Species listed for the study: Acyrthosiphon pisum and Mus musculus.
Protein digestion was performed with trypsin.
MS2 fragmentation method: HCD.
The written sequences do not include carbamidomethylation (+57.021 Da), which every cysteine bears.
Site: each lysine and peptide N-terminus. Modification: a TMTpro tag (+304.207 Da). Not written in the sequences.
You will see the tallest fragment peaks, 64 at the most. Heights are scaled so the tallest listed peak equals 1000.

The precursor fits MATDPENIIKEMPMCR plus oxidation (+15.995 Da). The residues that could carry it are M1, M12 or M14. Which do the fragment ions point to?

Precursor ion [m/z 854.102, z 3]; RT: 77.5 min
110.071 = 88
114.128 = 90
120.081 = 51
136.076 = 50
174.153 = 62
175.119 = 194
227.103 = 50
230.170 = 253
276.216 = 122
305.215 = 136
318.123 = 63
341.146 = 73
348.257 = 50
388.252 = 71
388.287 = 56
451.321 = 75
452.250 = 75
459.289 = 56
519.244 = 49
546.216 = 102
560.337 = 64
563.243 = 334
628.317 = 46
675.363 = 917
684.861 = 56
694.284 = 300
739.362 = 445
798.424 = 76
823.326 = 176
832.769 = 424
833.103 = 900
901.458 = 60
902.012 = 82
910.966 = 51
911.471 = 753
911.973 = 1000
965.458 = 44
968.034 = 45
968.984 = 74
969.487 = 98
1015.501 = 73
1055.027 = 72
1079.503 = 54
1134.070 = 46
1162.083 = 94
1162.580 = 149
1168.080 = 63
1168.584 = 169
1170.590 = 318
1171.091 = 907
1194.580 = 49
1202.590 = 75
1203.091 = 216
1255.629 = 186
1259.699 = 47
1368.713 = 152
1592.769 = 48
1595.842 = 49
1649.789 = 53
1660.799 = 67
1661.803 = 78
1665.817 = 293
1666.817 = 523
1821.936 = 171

Position of the modification: M1. Written out: M[Oxidation]ATDPENIIKEMPMCR. There is a fit between y5 at 694.284, b4 at 739.362 and y12^2+ at 911.471 and M1, and none between y5 at 694.284, b4 at 739.362 and y12^2+ at 911.471 and M12. There is a fit between y4 at 563.243, b4 at 739.362 and y12^2+ at 911.471 and M1, and none between y4 at 563.243, b4 at 739.362 and y12^2+ at 911.471 and M14.

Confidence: confident
Fragment matches:
175.12	y1
305.22	intact tag
318.12	y2-17
341.15	int PEN
452.25	b1
459.29	b2-64
546.22	y4-17
560.34	b3-64
563.24	y4
628.32	y7^2+
675.36	b4-64
684.86	y8^2+
694.28	y5
739.36	b4
798.42	y10^2+
823.33	y6
832.77	precursor-64^3+
833.10	precursor-64^3+ iso1
901.46	b6-64
911.47	y12^2+
911.97	y12^2+ iso1
965.46	b6
968.98	y13^2+
969.49	y13^2+ iso1
1015.50	b7-64
1055.03	y15^2+
1079.50	b7
1255.63	y7
1368.71	y8
1595.84	y10
1821.94	y12